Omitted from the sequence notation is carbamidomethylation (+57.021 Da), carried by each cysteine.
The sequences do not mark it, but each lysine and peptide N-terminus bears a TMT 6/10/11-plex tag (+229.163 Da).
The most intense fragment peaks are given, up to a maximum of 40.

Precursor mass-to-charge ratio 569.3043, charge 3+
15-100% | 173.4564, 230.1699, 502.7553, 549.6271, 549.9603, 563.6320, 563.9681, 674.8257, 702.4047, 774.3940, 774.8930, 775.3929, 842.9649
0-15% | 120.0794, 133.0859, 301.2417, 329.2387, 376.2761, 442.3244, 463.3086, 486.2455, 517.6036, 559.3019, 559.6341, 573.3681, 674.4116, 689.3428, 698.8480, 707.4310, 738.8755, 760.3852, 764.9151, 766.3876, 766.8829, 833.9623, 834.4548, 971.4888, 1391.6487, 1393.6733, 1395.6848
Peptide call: not identified

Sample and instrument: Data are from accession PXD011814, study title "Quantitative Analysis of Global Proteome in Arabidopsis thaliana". Organism: Arabidopsis thaliana. Experimental condition: material: seedling. Proteolysis was carried out with trypsin. Instrument: Q Exactive, HCD.